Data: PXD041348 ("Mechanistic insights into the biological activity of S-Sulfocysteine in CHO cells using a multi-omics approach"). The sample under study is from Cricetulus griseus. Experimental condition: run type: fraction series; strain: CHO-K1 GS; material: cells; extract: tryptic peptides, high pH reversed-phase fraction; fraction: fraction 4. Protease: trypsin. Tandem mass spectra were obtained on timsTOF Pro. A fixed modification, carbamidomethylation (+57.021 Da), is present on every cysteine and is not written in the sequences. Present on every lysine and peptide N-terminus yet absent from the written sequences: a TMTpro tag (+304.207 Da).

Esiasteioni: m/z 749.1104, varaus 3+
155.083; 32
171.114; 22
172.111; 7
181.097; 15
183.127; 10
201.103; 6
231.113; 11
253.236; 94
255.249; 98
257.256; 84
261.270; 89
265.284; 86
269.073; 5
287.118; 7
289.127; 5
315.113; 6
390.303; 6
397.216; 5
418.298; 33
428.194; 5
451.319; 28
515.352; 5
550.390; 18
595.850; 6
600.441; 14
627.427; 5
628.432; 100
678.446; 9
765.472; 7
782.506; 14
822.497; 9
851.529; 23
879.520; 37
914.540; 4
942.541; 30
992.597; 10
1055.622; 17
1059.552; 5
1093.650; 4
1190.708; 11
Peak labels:
y(1)+ +K 451.319
y(2)+ +V 550.390
y(3)+ +Q 678.446
y(4)+ +S 765.472
y(5)+ +G 822.497
y(6)+ +G 879.520
y(7)+ +L 992.597
y(8)+ +T 1093.650
y(9)+ +P 1190.708
y(9)++ 595.850
b(1)+ +L 418.298
b(2)+ +P 515.352
b(3)+ +L 628.432
b(5)+ +PG 782.506
b(6)+ +C 942.541
b(7)+ +L 1055.622
a(1)+ 390.303
a(3)+ 600.441
a(6)+ 914.540
PGC internal 315.113
LPGC internal 428.194
Proposed peptide: LPLPGCLPTLGGSQVK (0.99)
Chemical formula: C89[13C]14H175N21[15N]4O27S
Theoretical neutral mass: 2244.3161 Da
Error: -3.0 ppm
Share of listed intensity explained: 38%
Cleavages seen: 14 of 15
Neutral mass: 2244.309 Da
Residues the ladder does not order: P4-G5